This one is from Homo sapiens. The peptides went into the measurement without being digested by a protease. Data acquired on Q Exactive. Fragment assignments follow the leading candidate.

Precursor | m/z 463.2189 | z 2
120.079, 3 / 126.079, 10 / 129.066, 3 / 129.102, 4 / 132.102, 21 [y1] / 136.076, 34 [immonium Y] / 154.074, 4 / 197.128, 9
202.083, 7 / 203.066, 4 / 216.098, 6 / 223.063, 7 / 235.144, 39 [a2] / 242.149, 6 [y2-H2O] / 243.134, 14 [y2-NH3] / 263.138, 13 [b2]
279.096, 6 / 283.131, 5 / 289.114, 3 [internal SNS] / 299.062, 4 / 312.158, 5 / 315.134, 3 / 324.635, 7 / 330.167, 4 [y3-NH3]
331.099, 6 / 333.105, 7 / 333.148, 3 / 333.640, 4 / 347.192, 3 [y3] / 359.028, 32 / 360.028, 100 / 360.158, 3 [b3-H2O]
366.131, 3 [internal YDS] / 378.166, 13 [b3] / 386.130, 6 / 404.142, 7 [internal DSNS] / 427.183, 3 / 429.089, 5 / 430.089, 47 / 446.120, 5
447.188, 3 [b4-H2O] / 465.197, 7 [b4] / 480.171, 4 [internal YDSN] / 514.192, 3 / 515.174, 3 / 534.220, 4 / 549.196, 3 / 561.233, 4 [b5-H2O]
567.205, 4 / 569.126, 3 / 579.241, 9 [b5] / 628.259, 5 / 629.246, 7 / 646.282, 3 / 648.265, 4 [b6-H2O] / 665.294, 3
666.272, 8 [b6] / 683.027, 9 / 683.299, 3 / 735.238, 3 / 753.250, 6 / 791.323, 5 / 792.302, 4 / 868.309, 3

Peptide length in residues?
Length: 8 residues.

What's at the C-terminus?
L/I, that is, leucine or isoleucine.

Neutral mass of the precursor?
That works out to 924.423 Da: (m/z − 1.00728) × 2.

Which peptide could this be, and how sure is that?
VYDSNSQL (99%)

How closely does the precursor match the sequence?
Calculated m/z: 463.2167; error: +4.7 ppm.